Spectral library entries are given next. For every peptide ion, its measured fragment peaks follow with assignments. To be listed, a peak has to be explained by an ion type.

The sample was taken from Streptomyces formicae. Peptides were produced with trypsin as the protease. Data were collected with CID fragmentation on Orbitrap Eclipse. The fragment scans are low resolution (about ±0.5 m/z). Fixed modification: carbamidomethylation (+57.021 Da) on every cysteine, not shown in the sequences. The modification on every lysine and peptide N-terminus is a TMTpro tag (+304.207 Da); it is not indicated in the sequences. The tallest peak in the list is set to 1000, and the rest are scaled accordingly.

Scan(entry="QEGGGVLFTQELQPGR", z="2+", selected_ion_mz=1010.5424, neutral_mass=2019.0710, mz=[329.18, 405.24, 433.30, 457.26, 562.33, 570.40, 619.36, 676.35, 699.44, 733.36, 804.50, 827.48, 832.48, 928.52, 945.53, 946.45, 1001.60, 1075.62, 1076.65, 1092.65, 1188.65, 1189.67, 1193.65, 1287.74, 1321.75, 1344.76, 1401.84, 1450.83, 1451.80, 1458.83, 1459.77, 1563.87, 1569.83, 1587.87, 1588.85, 1663.99, 1673.90, 1691.91, 1692.83, 1788.90, 1845.95, 1846.96], intensity=[231, 66, 241, 97, 316, 255, 121, 95, 125, 212, 164, 150, 595, 436, 528, 70, 96, 559, 70, 441, 551, 112, 197, 134, 149, 215, 258, 420, 74, 1000, 205, 326, 84, 663, 139, 57, 59, 927, 149, 58, 107, 99], label=["y3", "a1", "b1", "y4", "b2", "y5", "b3", "b4", "y6", "b5", "a6", "y7", "b6", "y8", "b7", "b7 isotope", "precursor-H2O++", "y9", "y9 isotope", "b8", "y10", "y10 isotope", "b9", "y11", "b10", "y12", "y13", "b11", "b11 isotope", "y14", "y14 isotope", "b12", "y15-H2O", "y15", "y15 isotope", "a13", "b13-H2O", "b13", "b13 isotope", "b14", "b15", "b15 isotope"])
Match probability: 99%

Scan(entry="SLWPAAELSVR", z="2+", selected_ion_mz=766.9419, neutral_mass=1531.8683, mz=[392.31, 474.33, 477.43, 505.28, 663.42, 674.46, 691.50, 692.38, 745.38, 757.86, 842.49, 843.39, 859.52, 930.53, 1028.49, 1029.57, 1059.55, 1060.53, 1141.69, 1142.59, 1172.71, 1259.72, 1340.77], intensity=[250, 322, 58, 276, 204, 61, 777, 99, 138, 338, 1000, 117, 63, 67, 451, 52, 284, 51, 290, 84, 134, 88, 100], label=["b1", "y4", "a2", "b2", "a3", "y6", "b3", "b3 isotope", "y7", "precursor-H2O++", "y8", "y8 isotope", "b5", "b6", "y9", "y9 isotope", "b7", "b7 isotope", "y10", "y10 isotope", "b8", "b9", "b10-H2O"])
Match probability: 99%